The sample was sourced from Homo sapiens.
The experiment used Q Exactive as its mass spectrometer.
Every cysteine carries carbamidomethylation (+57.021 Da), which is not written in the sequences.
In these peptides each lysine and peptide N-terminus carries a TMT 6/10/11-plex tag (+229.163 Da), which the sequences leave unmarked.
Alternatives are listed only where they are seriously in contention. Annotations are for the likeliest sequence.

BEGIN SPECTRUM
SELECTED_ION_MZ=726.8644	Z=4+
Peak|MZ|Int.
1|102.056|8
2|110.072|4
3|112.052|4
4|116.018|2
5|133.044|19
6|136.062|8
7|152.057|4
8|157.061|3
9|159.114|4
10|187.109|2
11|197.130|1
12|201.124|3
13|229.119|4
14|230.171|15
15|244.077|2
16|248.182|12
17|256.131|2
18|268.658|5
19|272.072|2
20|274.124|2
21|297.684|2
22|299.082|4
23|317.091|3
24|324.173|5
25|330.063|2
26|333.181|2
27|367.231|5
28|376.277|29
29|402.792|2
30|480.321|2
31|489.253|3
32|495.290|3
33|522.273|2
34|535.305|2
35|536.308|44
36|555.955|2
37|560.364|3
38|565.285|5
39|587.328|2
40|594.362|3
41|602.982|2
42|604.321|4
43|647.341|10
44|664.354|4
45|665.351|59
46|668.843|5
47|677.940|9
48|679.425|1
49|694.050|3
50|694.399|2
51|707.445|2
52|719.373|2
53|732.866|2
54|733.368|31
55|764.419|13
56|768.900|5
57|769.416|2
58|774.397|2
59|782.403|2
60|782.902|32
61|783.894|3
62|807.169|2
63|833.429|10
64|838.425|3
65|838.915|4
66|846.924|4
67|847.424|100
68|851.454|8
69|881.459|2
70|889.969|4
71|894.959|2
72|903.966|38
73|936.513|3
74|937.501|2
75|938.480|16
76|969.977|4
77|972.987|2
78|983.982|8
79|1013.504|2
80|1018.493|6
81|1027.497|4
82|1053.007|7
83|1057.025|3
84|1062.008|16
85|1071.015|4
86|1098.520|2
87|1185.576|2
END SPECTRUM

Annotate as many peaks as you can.
376.277 (y1) | 536.308 (y2) | 268.658 (y2++) | 665.351 (y3) | 333.181 (y3++) | 764.419 (y4) | 851.454 (y5) | 938.480 (y6) | 1098.520 (y7) | 367.231 (b1) | 495.290 (b2) | 594.362 (b3) | 297.684 (b3++) | 707.445 (b4) | 936.513 (b6) | 604.321 (b8++) | 668.843 (b9++) | 733.368 (b10++) | 489.253 (b10+++) | 782.902 (b11++) | 522.273 (b11+++) | 847.424 (b12++) | 565.285 (b12+++) | 903.966 (b13++) | 602.982 (b13+++) | 983.982 (b14++) | 1027.497 (b15++) | 1071.015 (b16++) | 647.341 (y3-H2O) | 324.173 (y3-H2O++) | 774.397 (b11-NH3++) | 838.425 (b12-H2O++) | 838.915 (b12-NH3++) | 894.959 (b13-H2O++) | 1018.493 (b15-H2O++) | 1062.008 (b16-H2O++) | 159.114 (int. SV-CO) | 187.109 (int. SV) | 201.124 (int. EV-CO) | 229.119 (int. EV) | 274.124 (int. LC) | 102.056 (immonium E) | 110.072 (immonium H) | 133.044 (immonium C(cam)) | 230.171 (whole tag) | 937.501 (b6 M+1)

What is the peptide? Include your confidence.
HQVLNDRDEEVELCSSVECK (confident)

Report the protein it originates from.
Clustered mitochondria protein homolog (CLUH, O75153), residues 533 to 552.

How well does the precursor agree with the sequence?
m/z calculated: 726.8613. Resulting error: +4.3 ppm.

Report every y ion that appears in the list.
y1, y2, y3, y4, y5, y6 and y7.